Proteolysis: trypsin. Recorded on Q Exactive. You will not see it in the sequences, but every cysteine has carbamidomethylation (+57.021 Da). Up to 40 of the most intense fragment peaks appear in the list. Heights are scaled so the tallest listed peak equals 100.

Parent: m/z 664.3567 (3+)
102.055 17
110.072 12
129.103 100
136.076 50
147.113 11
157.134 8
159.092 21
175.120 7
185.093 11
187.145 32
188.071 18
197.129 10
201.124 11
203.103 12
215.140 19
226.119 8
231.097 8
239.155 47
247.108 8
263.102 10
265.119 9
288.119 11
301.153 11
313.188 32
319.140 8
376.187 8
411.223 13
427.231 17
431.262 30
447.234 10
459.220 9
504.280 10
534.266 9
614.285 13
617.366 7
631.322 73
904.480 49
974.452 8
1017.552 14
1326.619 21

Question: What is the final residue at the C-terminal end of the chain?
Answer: Tryptophan, W.

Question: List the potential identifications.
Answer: {"IKDFITADILTEPSKNW": 0.99}

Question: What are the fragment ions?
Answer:
mz,ion
102.055,imm E
159.092,imm W
288.119,TAD internal
313.188,PSK internal
319.140,y(2)+
376.187,DFI internal
427.231,PSKN internal
447.234,y(3)+
504.280,b(4)+
534.266,y(4)+
614.285,y(5)-NH3+
617.366,b(5)+
631.322,y(5)+
904.480,b(8)+
1017.552,b(9)+